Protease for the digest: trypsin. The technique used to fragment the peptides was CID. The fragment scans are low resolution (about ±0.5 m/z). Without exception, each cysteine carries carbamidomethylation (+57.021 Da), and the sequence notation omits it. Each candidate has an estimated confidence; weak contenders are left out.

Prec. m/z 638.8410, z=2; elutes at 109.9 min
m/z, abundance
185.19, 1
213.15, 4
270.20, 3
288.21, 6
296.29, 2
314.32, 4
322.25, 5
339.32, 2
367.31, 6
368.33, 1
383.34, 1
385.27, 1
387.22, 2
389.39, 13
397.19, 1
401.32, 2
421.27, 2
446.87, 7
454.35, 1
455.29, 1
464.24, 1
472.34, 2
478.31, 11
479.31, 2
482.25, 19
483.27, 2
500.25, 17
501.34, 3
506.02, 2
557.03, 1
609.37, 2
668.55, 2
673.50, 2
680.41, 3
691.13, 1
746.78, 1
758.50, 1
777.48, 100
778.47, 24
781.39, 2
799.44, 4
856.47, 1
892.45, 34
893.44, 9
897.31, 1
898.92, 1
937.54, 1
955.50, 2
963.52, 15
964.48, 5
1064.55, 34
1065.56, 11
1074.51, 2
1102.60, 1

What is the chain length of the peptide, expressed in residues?
Residue count: 12.

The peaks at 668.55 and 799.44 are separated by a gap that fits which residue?
Gap: 130.89 | Match: methionine (M) | Residue mass: 131.04

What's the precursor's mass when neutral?
(m/z − 1.00728) × 2 = 1275.667 Da.

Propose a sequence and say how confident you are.
VLTADPAMGVFR (confidence 99%)

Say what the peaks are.
322.25 is y2, 421.27 is y3, 478.31 is y4, 609.37 is y5, 680.41 is y6, 777.48 is y7, 389.39 is y7^2+, 892.45 is y8, 446.87 is y8^2+, 963.52 is y9, 1064.55 is y10, 213.15 is b2, 314.32 is b3, 500.25 is b5, 668.55 is b7, 799.44 is b8, 856.47 is b9, 955.50 is b10, 1102.60 is b11, 296.29 is b3-18, 367.31 is b4-18, 482.25 is b5-18, 781.39 is b8-18, 1074.51 is a11, 368.33 is b4-18 13C, 479.31 is y4 13C, 501.34 is b5 13C, 778.47 is y7 13C, 893.44 is y8 13C, 964.48 is y9 13C, 1065.56 is y10 13C

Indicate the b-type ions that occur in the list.
b2, b3, b5, b7, b8, b9, b10 and b11.

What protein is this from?
Urocanate hydratase (hutU, Q6MJM2, Bdellovibrio bacteriovorus), residues 518 to 529.

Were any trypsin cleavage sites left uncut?
Missed cleavages: none.

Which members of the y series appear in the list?
y2, y3, y4, y5, y6, y7, y8, y9 and y10.